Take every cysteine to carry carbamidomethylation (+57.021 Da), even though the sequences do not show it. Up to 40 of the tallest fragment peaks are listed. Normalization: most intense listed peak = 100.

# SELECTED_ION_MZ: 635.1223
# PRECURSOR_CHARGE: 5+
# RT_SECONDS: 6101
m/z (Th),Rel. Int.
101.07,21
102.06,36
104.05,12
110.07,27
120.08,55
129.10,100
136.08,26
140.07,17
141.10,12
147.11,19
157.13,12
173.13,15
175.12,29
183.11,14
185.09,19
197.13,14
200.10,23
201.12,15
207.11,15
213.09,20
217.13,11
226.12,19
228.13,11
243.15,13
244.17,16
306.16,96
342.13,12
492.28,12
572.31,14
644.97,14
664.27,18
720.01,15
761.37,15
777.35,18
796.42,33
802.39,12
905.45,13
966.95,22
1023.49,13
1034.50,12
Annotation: [(175.12, "y1+"), (306.16, "y2+"), (664.27, "y5+"), (777.35, "y6+"), (905.45, "y7+"), (1034.50, "y8+"), (966.95, "y15++"), (644.97, "y15+++"), (1023.49, "y16++"), (213.09, "b2-H2O+"), (342.13, "b3-H2O+"), (796.42, "b7-H2O+"), (102.06, "a1+"), (173.13, "internal-LS-CO"), (183.11, "internal-LS-H2O"), (200.10, "internal-AQ"), (201.12, "internal-LS"), (228.13, "internal-LN"), (101.07, "immonium Q"), (104.05, "immonium M"), (110.07, "immonium H")]
Peptide call: ETELNKVIAQLSECEKHKEKINEDMR (prob. 90%)
PTMs: only the fixed ones; Chemical formula: C132H223N39O47S2; Monoisotopic mass: 3170.5700 Da; Error: +1.6 ppm; Explained intensity: 53%; Observed mass: 3170.575 Da

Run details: Organism: Homo sapiens. Sample conditions: material: peripheral blood mononuclear cells; treatment: inflammatory stimulation; extract: nuclear proteins; method: Q Exactive LC-MS/MS. Digestion was done with trypsin. MS2 fragmentation method: HCD.